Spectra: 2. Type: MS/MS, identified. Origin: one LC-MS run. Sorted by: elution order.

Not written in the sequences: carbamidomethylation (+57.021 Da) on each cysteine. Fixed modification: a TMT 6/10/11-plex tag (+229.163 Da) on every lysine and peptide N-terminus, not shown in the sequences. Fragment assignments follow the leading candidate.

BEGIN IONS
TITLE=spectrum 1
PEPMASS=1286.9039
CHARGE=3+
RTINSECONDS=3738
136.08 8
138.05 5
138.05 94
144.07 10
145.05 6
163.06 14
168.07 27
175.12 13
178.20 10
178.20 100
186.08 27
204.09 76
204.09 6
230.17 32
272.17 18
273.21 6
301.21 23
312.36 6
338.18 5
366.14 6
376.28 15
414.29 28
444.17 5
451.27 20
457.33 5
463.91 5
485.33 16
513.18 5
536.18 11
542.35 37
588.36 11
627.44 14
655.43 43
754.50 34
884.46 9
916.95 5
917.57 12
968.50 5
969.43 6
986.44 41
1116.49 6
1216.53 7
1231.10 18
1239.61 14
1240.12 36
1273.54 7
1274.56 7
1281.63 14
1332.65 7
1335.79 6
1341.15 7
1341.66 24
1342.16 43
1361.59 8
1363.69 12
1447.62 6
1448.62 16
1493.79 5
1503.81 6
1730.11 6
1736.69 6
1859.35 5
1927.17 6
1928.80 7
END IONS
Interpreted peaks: Imm-Y (136.08), ox HexNAc fragment (138.05), ox HexNAc fragment (144.07), ox HexNAc-2H2O (168.07), y1 (175.12), ox HexNAc-H2O (186.08), ox HexNAc (204.09), cleaved tag (230.17), a1 (273.21), b1 (301.21), y2 (338.18), ox HexHexNAc (366.14), b2 (414.29), y3 (451.27), a3 (457.33), b3 (485.33), internal PCYD (536.18), b4 (542.35), a5 (627.44), b5 (655.43), b6 (754.50), b7 (917.57), y7 (986.44), y9 (1216.53), Y0^2 (1239.61), Y0^2 isotope (1240.12), y10 (1273.54), Y1^2 (1341.15), Y1^2 isotope (1341.66), Y1^2 2nd isotope (1342.16), y12 (1447.62), y12 isotope (1448.62)
Candidate: ALAGLVYN(+1378.48)SSGTEPCYDIYR as its M+2 isotope
Confidence: strong, 90%

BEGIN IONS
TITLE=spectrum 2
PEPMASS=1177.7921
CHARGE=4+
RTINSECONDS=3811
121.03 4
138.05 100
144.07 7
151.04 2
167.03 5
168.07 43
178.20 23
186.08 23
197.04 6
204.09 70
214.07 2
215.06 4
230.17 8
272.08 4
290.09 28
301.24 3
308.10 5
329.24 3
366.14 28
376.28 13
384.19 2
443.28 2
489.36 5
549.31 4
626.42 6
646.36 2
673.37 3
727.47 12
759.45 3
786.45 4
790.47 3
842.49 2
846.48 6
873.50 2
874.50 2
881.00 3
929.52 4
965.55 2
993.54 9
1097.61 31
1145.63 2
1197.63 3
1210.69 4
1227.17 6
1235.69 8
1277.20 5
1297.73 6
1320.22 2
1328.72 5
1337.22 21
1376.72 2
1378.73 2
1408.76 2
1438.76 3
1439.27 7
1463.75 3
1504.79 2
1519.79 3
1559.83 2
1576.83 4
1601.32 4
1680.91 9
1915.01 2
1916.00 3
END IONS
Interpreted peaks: ox HexNAc fragment (138.05), ox HexNAc fragment (144.07), ox HexNAc-2H2O (168.07), ox HexNAc-H2O (186.08), ox HexNAc (204.09), cleaved tag (230.17), ox NeuGc-H2O (290.09), a1 (301.24), ox NeuGc (308.10), b1 (329.24), ox HexHexNAc (366.14), y1 (376.28), internal PSAQ (384.19), b2 (443.28), y2 (489.36), y8^2 (549.31), y3 (626.42), y4 (727.47), b5 (790.47), y5 (842.49), y6 (929.52), y8 (1097.61), y9 (1210.69), Y0^2 (1235.69), y10 (1297.73), Y1^2 (1337.22), y11-NH3 (1408.76), Y2^2 (1438.76), Y2^2 isotope (1439.27), Y3^2 (1519.79), y14 (1680.91), y16 (1915.01), y16 isotope (1916.00)
Candidate: VN(+2236.76)LSFPSAQSLPASDTHLK as its M+1 isotope
Confidence: strong, 90%

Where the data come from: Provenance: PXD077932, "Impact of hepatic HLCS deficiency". Taxonomy: Mus musculus. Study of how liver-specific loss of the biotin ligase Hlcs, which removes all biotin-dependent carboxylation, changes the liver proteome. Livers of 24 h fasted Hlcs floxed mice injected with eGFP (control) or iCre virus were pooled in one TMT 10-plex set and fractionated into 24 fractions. Proteolysis was carried out with trypsin. Instrument = Orbitrap Fusion Lumos; fragmentation = HCD.